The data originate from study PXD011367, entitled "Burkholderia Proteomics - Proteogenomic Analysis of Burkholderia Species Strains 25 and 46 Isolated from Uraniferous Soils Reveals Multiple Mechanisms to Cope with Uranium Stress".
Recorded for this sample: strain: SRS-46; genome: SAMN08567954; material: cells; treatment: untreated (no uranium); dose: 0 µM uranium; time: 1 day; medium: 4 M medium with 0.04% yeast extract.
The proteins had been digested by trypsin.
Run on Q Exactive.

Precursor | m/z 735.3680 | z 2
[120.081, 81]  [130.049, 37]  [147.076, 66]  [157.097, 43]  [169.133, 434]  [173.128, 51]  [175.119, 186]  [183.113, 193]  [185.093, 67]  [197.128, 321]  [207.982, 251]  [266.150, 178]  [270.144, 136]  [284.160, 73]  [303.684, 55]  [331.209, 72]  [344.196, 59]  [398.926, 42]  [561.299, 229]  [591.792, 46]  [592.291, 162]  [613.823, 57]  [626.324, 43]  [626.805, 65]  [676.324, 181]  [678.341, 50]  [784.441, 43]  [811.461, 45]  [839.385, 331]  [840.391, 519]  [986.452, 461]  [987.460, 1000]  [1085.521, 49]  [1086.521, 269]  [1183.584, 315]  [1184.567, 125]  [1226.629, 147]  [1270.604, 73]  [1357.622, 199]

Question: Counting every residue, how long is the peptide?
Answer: A total of 13 residues.

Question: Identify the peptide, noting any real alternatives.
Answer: ISSPVFYDTEGVR (high)

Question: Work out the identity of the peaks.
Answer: y8 (986.452), y7 (839.385), y5 (561.299), b2-H2O (183.113), y1 (175.119), y6 (676.324), internal SPV-H2O (266.150), b3-H2O (270.144), Imm-F (120.081), internal SPV (284.160), y3 (331.209), internal PVF (344.196), a2 (173.128), y9 (1085.521), y10²⁺ (591.792)

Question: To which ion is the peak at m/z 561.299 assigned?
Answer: The annotation at m/z 561.299 is y5, which stands for the last 5 residues (TEGVR), charge 1+.

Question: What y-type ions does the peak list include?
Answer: y1, y3, y5, y6, y7, y8, y9 and y10.

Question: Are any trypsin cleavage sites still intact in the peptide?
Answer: No.

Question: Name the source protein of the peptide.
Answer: Sarcosine oxidase subunit alpha (VL15_00875, A0A0J5XGZ2, Burkholderia cepacia), residues 987 to 999 (other genes whose proteins hold it: 19).